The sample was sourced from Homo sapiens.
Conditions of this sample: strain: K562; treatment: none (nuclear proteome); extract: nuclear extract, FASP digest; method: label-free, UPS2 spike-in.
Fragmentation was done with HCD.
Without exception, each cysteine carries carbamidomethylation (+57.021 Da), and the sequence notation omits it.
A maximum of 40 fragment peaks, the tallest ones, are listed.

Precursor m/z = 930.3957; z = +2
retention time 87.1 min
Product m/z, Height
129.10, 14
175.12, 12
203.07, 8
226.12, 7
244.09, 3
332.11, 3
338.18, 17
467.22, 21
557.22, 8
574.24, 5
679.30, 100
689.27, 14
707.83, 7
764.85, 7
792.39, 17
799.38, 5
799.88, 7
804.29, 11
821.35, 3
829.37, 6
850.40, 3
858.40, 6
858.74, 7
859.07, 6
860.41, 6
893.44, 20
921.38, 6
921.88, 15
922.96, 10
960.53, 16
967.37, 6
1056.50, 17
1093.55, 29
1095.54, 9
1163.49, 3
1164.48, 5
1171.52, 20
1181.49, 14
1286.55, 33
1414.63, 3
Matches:
1. SDENKDDYTIPDEYR (0.99)
Calculated mass: 1858.7857 Da
Mass error: -4.8 ppm
Bonds covered: 12 of 14
Organism: Homo sapiens
Annotated peaks: 175.12 = y1; 203.07 = b2; 244.09 = internal EN; 332.11 = b3; 338.18 = y2; 467.22 = y3; 557.22 = b5-NH3; 574.24 = b5; 679.30 = y5; 689.27 = b6; 707.83 = y11^2; 764.85 = y12^2; 792.39 = y6; 804.29 = b7; 829.37 = y13^2; 893.44 = y7; 921.38 = precursor-H2O^2; 921.88 = precursor-NH3^2; 967.37 = b8; 1056.50 = y8; 1163.49 = b10-H2O; 1164.48 = b10-NH3; 1171.52 = y9; 1181.49 = b10; 1286.55 = y10; 1414.63 = y11